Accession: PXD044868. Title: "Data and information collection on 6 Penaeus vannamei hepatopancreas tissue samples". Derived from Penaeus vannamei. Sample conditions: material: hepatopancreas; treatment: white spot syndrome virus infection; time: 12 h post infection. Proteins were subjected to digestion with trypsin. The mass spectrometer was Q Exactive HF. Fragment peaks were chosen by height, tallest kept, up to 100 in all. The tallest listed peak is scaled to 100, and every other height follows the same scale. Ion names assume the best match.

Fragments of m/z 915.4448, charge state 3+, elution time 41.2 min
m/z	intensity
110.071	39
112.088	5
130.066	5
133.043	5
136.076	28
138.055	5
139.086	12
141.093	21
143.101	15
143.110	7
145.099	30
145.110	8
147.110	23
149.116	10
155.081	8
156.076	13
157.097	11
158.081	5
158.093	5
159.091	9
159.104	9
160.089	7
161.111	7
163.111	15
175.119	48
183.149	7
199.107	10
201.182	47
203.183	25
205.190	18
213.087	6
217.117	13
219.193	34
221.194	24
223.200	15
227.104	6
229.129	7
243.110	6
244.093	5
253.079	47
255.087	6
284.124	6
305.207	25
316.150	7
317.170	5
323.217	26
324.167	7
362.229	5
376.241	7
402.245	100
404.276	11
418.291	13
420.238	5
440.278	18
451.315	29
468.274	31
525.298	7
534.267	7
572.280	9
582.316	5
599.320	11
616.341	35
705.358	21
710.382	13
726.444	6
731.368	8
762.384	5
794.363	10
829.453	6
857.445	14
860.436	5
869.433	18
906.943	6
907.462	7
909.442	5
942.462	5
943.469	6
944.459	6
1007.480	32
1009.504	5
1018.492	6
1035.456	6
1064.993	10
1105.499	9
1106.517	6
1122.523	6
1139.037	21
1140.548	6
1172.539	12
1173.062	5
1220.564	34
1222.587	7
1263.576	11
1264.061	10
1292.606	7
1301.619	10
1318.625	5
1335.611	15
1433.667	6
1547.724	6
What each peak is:
mz,ion
112.088,immonium R-NH3
136.076,immonium Y
158.093,y1-NH3+
175.119,y1+
229.129,y2-NH3+
243.110,int. GGQ
402.245,y4+
440.278,a1+
468.274,b1+
525.298,b2+
582.316,b3+
599.320,b8++
616.341,y6+
705.358,b10++
710.382,b4+
731.368,y7+
762.384,b11++
829.453,a5+
857.445,b5+
860.436,b13-H2O++
869.433,b13++
909.442,parent-H2O+++
944.459,y17++
1007.480,y9+
1064.993,b16++
1105.499,y10-NH3+
1122.523,y10+
1139.037,y21++
1335.611,y12+
1547.724,y14+
Top candidate: (+304.21)-YGGQFPSRPDNVDFEDVDGVAR - very strong, 99%
Formula: C113[13C]7H178N33[15N]O40
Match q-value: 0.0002
Order not fixed by the main ion series: P6-R8, P9-D10, F14-E15, V17-D18, G19-A21